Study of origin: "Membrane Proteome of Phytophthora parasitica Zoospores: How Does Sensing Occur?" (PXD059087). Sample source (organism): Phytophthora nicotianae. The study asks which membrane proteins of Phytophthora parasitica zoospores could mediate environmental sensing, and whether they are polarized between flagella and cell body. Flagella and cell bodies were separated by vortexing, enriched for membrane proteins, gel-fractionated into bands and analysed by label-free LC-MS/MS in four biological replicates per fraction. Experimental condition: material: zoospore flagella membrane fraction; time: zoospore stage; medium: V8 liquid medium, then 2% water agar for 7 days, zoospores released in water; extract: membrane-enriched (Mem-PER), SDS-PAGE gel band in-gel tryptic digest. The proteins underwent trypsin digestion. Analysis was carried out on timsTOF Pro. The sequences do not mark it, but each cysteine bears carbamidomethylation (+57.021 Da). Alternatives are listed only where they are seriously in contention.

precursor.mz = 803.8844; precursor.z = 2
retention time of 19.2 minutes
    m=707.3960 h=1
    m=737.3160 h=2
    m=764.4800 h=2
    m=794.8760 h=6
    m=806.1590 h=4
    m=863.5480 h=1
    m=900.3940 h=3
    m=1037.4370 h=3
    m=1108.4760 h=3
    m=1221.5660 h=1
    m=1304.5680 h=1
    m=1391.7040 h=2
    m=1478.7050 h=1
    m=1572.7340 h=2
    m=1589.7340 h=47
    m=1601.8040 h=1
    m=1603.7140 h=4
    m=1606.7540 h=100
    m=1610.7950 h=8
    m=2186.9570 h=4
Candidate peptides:
#1 QSGLLAHYESQMDK	very likely
Modified residues: none
Formula: C68H107N19O24S
Calculated monoisotopic mass: 1605.7457 Da
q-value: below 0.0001
Observed mass: 1605.754 Da
Order taken from the database: S2-L4, E9-K14
Labelled peaks:
| m/z | ion |
|---|---|
| 737.3160 | y6 |
| 900.3940 | y7 |
| 1037.4370 | y8 |
| 1108.4760 | y9 |
| 1221.5660 | y10 |
| 1478.7050 | y13 |
| 707.3960 | b7 |
| 794.8760 | parent-H2O 2+ |
| 1606.7540 | parent |